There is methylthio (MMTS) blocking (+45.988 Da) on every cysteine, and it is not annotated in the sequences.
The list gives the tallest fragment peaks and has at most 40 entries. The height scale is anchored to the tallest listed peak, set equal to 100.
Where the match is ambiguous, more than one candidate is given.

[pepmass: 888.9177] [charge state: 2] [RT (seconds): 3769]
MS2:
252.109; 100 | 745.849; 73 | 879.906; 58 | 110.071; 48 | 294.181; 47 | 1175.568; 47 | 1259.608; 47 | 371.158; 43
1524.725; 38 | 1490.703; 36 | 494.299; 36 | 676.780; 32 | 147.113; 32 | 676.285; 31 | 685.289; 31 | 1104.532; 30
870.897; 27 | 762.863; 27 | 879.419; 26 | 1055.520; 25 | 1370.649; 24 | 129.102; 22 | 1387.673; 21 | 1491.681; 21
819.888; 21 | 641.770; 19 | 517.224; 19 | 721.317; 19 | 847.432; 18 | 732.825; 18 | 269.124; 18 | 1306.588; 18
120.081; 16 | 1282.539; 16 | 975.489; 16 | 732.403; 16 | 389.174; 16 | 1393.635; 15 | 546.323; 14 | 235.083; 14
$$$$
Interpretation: ATNPSMAEQDWSAIQK
Confidence: 0.99
PTMs: none
Mass error: +3.4 ppm
Share of listed intensity explained: 33%
Bonds covered: 9 of 15
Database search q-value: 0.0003
Order taken from the database: A1-N3, S5-M6, S12-Q15
Fragment ions:
129.102 y1-18
147.113 y1
269.124 b3-18
546.323 y5
732.403 y6
745.849 y13^2+
847.432 y7
879.906 parent-18^2+
975.489 y8
1104.532 y9
1175.568 y10
1393.635 y12
1490.703 y13

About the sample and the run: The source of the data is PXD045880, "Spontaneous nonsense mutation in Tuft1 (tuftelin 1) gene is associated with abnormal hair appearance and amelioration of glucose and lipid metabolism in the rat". Species: Rattus norvegicus. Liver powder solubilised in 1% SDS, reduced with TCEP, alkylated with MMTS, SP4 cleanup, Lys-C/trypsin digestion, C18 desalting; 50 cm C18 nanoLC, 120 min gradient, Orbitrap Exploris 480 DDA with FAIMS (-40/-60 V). Conditions of this sample: strain: BXH6 recombinant inbred; material: liver; genotype: wild type. Digestion protease: trypsin. The peptide ions were fragmented by HCD; the mass spectrometer was Orbitrap Exploris 480.